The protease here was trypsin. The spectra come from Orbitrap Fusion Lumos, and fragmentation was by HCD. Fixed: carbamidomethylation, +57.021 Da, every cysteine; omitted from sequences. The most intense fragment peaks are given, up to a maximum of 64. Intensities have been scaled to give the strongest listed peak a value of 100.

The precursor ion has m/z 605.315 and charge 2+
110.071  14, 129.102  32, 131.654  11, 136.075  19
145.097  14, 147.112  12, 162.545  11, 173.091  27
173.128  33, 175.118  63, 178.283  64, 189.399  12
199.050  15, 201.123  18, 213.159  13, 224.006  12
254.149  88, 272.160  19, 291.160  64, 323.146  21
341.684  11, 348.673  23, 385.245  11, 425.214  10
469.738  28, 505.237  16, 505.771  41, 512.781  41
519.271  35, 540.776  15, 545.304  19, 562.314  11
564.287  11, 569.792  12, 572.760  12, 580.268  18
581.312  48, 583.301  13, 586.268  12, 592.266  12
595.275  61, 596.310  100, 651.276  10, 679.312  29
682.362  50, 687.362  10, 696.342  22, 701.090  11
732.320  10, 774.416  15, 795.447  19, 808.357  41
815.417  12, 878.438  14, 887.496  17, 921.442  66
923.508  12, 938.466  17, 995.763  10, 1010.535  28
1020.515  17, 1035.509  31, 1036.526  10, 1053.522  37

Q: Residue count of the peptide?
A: It has 10 residues.

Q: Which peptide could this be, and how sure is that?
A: ATVLEDSYRR
ID confidence: 99%

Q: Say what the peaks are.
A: 596.310 prec-H2O++, 254.149 b3-H2O, 921.442 y7-NH3, 175.118 y1, 581.312 y4, 808.357 y6-NH3, 519.271 y8++, 173.128 internal TV-CO, 1035.509 b9, 679.312 y5-NH3, 469.738 y7++, 173.091 b2, 348.673 y5++, 696.342 y5, 272.160 b3, 136.075 immonium Y, 201.123 internal TV, 1020.515 y8-NH3, 938.466 y7, 145.097 a2, 213.159 internal VL, 569.792 y9++, 385.245 b4, 564.287 y4-NH3

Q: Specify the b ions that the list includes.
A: b2, b3, b4 and b9.